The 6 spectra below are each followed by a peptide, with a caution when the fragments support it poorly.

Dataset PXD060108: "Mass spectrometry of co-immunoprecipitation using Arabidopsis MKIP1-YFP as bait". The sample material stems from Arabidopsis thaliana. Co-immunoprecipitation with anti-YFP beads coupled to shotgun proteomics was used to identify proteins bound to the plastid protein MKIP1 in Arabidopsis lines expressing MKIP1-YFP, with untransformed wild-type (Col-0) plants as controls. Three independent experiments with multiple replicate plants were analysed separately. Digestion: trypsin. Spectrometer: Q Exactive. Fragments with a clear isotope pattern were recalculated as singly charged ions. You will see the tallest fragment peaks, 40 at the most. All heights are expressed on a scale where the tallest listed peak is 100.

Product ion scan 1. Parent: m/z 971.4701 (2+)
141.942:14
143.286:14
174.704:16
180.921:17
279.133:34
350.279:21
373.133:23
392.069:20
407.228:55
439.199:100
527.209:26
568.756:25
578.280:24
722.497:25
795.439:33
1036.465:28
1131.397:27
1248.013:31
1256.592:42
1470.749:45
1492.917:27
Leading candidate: NEEVTISYIDEELPYK
Assignment confidence: probable
Not ruled out: none found
Molecular formula: C87H132N18O32; Mass error: +0.1 ppm; Intensity explained: 26%; Residues the ladder does not order: N1-E3, T5-I6, S7-L13, P14-K16
Ion assignments: 373.133 = b3, 407.228 = y3, 1256.592 = y10, 1470.749 = y12

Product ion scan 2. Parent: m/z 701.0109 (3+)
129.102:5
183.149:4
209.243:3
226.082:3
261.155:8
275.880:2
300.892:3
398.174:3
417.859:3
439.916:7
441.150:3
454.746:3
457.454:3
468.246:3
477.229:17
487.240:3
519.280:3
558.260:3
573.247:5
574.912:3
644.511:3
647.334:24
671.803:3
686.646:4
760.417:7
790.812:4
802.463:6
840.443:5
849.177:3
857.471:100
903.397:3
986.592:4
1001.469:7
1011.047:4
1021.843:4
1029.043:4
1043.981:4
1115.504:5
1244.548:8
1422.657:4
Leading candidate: VSGSEHGFSLNEPLGISENK
Assignment confidence: probable
Not ruled out: none found
Molecular formula: C90H141N25O33; Mass error: -0.7 ppm; Intensity explained: 64%; Residues the ladder does not order: V1-L10, G15-I16, S17-E18, N19-K20
Ion assignments: 129.102 = y1-H2O, 261.155 = y2, 477.229 = y4, 558.260 = b11++, 647.334 = y6, 760.417 = y7, 840.443 = y8-NH3, 857.471 = y8, 1001.469 = b10, 1115.504 = b11, 1244.548 = b12

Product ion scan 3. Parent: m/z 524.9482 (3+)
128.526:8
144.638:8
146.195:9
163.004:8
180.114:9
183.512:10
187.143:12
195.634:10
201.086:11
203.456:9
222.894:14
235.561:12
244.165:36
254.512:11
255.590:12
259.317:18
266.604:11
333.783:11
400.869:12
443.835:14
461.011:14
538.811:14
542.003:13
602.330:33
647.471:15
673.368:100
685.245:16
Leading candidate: ASAEVIDTLAMNLPK
Assignment confidence: uncertain
Not ruled out: none found
Ion assignments: 244.165 = y2, 602.330 = y5, 673.368 = y6

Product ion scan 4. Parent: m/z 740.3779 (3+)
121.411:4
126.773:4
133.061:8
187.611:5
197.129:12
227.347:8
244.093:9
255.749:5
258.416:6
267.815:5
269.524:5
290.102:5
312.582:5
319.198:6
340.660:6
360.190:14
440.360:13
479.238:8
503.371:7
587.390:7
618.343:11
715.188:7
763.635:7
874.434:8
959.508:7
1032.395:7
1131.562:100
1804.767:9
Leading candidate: DQSAPVYITIGDGGNIEGLATK
Assignment confidence: probable
Not ruled out: none found
Molecular formula: C96H155N25O35; Mass error: +0.1 ppm; Intensity explained: 56%; Residues the ladder does not order: D1-Q2, S3-I8, T9-I10, G11-D12, G13-I16, E17-L19, A20-K22
Ion assignments: 197.129 = PV internal, 244.093 = b2, 319.198 = y3, 360.190 = PVY internal, 618.343 = y6, 874.434 = b8, 959.508 = y10, 1131.562 = y12

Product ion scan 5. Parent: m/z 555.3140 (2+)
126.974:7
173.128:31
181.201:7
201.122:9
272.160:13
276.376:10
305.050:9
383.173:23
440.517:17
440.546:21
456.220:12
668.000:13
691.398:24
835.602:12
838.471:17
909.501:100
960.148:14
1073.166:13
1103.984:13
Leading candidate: SIAFSGLSSLK
Assignment confidence: probable
Not ruled out: none found
Molecular formula: C50H84N12O16; Mass error: +0.6 ppm; Intensity explained: 53%; Residues the ladder does not order: S1-I2, S5-K11
Ion assignments: 173.128 = a2, 201.122 = b2, 272.160 = b3, 691.398 = y7, 838.471 = y8, 909.501 = y9

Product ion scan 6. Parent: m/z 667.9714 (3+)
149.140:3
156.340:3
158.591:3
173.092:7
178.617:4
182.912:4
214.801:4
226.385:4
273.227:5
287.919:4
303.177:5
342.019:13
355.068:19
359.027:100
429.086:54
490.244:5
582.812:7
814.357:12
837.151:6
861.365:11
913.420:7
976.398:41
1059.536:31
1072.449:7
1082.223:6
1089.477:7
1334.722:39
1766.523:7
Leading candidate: VVGENGEEVLDEENGEQR
Assignment confidence: probable
Not ruled out: none found
Molecular formula: C80H128N24O36; Mass error: +0.0 ppm; Intensity explained: 22%; Residues the ladder does not order: V1-E8, E12-E16, Q17-R18
Ion assignments: 303.177 = y2, 814.357 = b8, 861.365 = y7, 913.420 = b9, 976.398 = y8, 1072.449 = y9-NH3, 1089.477 = y9